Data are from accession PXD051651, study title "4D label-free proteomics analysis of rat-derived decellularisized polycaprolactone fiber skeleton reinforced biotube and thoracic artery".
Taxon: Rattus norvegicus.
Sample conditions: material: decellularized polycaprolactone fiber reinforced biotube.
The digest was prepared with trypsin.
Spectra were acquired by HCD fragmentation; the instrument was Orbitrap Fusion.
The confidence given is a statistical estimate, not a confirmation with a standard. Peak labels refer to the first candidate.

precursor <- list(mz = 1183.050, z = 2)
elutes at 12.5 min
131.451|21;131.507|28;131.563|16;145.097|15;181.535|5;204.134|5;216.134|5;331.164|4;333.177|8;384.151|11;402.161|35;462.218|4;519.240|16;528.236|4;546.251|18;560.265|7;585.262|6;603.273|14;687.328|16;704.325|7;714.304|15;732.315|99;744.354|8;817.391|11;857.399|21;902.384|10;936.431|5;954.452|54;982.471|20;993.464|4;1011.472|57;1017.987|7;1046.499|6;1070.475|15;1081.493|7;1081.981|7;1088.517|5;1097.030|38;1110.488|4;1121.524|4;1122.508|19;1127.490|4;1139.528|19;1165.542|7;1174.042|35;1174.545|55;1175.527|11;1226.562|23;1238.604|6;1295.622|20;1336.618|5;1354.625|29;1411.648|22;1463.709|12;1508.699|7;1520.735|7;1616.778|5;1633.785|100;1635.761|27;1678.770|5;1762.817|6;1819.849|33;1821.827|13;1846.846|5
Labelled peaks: no ion series assigned
Possible sequences: no confident match